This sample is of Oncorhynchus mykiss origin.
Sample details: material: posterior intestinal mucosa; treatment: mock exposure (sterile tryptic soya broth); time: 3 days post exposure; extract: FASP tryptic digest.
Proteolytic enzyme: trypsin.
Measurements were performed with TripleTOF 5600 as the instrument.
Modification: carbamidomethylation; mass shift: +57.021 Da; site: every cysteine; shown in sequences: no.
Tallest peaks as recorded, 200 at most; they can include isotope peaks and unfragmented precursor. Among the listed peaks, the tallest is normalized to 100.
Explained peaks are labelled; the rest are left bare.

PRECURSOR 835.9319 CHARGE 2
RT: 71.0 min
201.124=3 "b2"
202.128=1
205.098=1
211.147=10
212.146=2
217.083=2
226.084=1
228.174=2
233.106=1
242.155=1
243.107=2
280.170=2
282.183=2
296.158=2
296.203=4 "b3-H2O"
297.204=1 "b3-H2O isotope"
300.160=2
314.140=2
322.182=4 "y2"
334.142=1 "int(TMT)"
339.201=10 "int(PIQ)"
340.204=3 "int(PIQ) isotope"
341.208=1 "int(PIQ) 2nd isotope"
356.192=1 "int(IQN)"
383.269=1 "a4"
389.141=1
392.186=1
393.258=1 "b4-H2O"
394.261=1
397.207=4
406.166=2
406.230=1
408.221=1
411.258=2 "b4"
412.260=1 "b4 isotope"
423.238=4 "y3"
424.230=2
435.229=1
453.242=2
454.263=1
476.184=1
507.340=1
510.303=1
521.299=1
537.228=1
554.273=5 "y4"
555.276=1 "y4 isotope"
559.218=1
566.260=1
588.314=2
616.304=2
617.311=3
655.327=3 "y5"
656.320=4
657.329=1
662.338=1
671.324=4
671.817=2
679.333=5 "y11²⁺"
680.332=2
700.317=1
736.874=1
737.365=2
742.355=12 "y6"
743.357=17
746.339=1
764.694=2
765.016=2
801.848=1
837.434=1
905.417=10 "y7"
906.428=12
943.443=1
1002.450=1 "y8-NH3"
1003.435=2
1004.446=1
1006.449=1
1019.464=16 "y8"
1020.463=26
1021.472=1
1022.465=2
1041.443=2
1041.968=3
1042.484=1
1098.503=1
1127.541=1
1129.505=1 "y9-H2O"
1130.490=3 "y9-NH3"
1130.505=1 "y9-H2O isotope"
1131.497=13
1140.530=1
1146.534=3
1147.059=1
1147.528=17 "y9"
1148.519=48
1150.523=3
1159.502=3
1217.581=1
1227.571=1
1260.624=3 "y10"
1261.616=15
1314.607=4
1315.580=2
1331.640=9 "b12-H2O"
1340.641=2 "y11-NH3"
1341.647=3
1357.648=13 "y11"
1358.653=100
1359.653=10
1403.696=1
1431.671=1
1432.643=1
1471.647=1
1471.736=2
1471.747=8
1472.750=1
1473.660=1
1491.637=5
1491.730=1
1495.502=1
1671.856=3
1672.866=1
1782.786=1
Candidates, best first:
  ISLPIQNYSTMTFR (very strong, 99%)
Formula: C75H119N19O22S
Precursor error: -0.3 ppm
Explained intensity: 26%
Bond coverage: 11 of 13
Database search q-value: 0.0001
Precursor neutral mass: 1669.849 Da